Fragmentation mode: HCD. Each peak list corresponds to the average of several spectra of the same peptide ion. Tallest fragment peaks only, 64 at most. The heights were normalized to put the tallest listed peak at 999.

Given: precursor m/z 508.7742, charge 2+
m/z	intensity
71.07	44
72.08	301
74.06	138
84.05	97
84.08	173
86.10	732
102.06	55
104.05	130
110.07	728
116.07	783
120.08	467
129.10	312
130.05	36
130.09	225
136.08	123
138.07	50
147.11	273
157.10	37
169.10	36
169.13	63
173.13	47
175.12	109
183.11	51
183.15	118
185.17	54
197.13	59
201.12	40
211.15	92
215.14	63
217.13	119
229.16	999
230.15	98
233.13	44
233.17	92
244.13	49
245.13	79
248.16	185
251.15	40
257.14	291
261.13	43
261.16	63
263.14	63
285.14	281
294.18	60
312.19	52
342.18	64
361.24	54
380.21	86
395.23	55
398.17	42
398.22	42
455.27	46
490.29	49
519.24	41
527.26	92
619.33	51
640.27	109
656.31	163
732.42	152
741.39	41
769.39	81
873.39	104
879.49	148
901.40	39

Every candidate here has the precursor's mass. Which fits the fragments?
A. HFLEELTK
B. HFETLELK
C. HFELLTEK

Best fit: A
Matches (b and y ions) = 12 for A, 4 for B and 7 for C.

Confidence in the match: confident, 99%
Labelled peaks: 86.10 (immonium L/I), 110.07 (immonium H), 120.08 (immonium F), 129.10 (y1-H2O+), 257.14 (a2+), 285.14 (b2+), 147.11 (y1+), 130.09 (y1-NH3+), 248.16 (y2+), 84.08 (immonium K-NH3), 656.31 (b5+), 732.42 (y6+), 879.49 (y7+), 74.06 (immonium T), 230.15 (y2-H2O+), 84.05 (immonium E-H2O), 527.26 (b4+), 233.17 (internal FL-CO), 380.21 (b3-H2O+), 769.39 (b6+), 215.14 (internal LT), 261.16 (internal FL), 197.13 (internal LT-H2O), 102.06 (immonium E), 361.24 (y3+), 619.33 (y5+), 490.29 (y4+), 398.22 (b3+), 519.24 (internal FLEE), 741.39 (a6+)